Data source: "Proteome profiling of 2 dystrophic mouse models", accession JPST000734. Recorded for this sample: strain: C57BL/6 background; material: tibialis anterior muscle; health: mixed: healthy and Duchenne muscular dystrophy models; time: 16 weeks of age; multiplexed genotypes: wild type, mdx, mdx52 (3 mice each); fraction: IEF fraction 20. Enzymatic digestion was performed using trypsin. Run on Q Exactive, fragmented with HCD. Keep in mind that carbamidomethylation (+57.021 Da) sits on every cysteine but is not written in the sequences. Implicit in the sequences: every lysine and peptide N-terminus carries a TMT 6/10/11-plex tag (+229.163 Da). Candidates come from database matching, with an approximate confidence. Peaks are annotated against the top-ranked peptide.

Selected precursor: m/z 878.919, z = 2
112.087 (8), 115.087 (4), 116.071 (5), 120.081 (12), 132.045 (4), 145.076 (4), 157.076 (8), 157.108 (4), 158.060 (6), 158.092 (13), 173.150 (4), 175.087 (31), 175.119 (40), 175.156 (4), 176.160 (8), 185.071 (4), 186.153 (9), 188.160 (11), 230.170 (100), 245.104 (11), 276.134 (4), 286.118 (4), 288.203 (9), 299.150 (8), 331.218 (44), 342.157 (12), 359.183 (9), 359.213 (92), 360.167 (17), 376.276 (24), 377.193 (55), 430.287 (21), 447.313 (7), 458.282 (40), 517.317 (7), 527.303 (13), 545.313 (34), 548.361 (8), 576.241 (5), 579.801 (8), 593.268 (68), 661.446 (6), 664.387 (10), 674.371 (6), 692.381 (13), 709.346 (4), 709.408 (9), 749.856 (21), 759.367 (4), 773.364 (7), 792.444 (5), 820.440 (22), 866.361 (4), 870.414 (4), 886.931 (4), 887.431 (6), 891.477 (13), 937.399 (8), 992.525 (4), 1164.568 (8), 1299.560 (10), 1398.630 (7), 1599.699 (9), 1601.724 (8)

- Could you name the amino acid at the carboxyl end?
  R, arginine.

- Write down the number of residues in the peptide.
  Its length is 13 residues.

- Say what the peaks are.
  112.087 is immonium R-NH3, 120.081 is immonium F, 157.108 is y1-H2O, 158.092 is y1-NH3, 175.119 is y1, 230.170 is tag ion, 276.134 is internal FQ, 331.218 is a1, 359.183 is y2-H2O, 359.213 is b1, 360.167 is y2-NH3, 377.193 is y2, 430.287 is a2, 458.282 is b2, 517.317 is a3, 527.303 is b3-H2O, 545.313 is b3, 576.241 is y4-NH3, 593.268 is y4, 664.387 is a4, 674.371 is b4-H2O, 692.381 is b4, 792.444 is a5, 820.440 is b5, 866.361 is y7, 870.414 is parent-NH3^2, 891.477 is b6, 937.399 is y8, 992.525 is b7, 1164.568 is b9, 1299.560 is y11, 1398.630 is y12

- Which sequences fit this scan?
  EVSFQATGDSEW[Oxidation]R
Confidence in the match: highly likely

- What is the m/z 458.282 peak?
  At m/z 458.282 the ion is b2, which denotes the first 2 residues (EV), charge 1+.

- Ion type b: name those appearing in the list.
  b1, b2, b3, b4, b5, b6, b7 and b9.

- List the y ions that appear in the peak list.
  y1, y2, y4, y7, y8, y11 and y12.